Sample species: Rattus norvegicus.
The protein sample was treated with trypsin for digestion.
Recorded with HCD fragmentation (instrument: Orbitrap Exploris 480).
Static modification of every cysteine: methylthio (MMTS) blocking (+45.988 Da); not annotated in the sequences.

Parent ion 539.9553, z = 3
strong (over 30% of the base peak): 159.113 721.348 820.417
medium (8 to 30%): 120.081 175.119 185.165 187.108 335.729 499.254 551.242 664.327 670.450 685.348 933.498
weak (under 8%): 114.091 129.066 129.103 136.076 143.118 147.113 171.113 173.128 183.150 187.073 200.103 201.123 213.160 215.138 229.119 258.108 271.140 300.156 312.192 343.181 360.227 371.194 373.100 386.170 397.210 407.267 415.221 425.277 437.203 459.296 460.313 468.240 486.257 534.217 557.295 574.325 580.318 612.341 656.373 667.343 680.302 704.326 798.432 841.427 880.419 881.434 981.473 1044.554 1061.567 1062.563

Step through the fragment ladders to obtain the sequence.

The precursor ion (m/z 539.9553, charge 3+) has a neutral mass of 1616.844 Da.

y-ion ladder, read starting at the C-terminus, from H2O plus a proton (19.018):
y1 175.119: +156.101 = R
y3 437.203: +262.084 = a gap that could be C(+45.99) + L/I, or D + F, or M + M
y4 551.242: +114.039 = N
y5 664.327: +113.085 = L/I
y6 721.348: +57.021 = G
y7 820.417: +99.069 = V
y8 933.498: +113.081 = L/I
y9 1061.567: +128.069 = Q
How far from the last y ion to MH+? 556.28 = residues left unassigned

Take a proton (1.007) as the start and read the b series from the N-terminus:
b2 187.108: +186.101 = a gap that could be S + V
b4 415.221: +228.113 = a gap that could be D + L/I, or E + V, or M + P
b5 486.257: +71.036 = A
b6 557.295: +71.038 = A
b7 685.348: +128.053 = Q
b8 798.432: +113.084 = L/I

So far the sequence reads [gap 186.101][gap 228.113]AAQLVGLN[gap 262.084]R, with masses in place of the unread parts. Each L may be isoleucine.

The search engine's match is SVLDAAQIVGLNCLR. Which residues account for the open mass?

186.101 Da is SV, whose residues add up to 186.100.
228.113 Da is LD, whose residues add up to 228.111.
262.084 Da is C(mmts)L, whose residues add up to 262.081.
The peptide's calculated mass is 1616.838 Da.

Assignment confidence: secure, 99%
Annotation:
ion	m/z
int(GL-CO)	143.118
a2	159.113
int(GL)	171.113
y1	175.119
int(VL-CO)	185.165
int(DA)	187.073
b2	187.108
int(AQ)	200.103
int(LD-CO)	201.123
int(VL)	213.160
int(LD)	229.119
int(DAA)	258.108
int(AAQ)	271.140
int(LDA)	300.156
int(LDAA)	371.194
int(DAAQ)	386.170
b4-H2O	397.210
b4	415.221
y3	437.203
b5-H2O	468.240
b5	486.257
y4-NH3	534.217
y4	551.242
b6	557.295
y5	664.327
b7-H2O	667.343
b7	685.348
y6-NH3	704.326
y6	721.348
b8	798.432
y7	820.417
y8	933.498
y9	1061.567
y9 iso1	1062.563